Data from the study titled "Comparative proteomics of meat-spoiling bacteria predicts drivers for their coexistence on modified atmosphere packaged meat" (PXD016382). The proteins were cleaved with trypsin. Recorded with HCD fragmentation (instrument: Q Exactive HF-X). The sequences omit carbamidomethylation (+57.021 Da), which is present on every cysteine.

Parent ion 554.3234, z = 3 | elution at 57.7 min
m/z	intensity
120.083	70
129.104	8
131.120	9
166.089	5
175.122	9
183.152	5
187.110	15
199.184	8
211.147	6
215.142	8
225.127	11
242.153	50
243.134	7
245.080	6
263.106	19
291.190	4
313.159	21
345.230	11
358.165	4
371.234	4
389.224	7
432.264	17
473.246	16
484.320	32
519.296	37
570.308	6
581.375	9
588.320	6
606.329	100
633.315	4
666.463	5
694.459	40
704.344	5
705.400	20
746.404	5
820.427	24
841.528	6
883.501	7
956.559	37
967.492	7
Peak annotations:
- imm F, 120.083
- y1, 175.122
- int. LP-CO, 183.152
- int. VS, 187.110
- int. LP, 211.147
- int. FD, 263.106
- b5++, 291.190
- y3, 345.230
- b3, 371.234
- y4, 432.264
- int. PLFD, 473.246
- b4, 484.320
- y5, 519.296
- b5, 581.375
- y6-H2O, 588.320
- y6, 606.329
- a6, 666.463
- b6, 694.459
- y7, 705.400
- y8, 820.427
- b7, 841.528
- b8, 956.559
- y9, 967.492
ID: KLELPLFDVSSSGIR 0.99
Modified residues: none | Molecular formula: C75H125N19O23 | Precursor error: +17.3 ppm | Bonds covered: 11 of 14 | Precursor neutral mass: 1659.948 Da | Order not fixed by the main ion series: K1-E3, G13-I14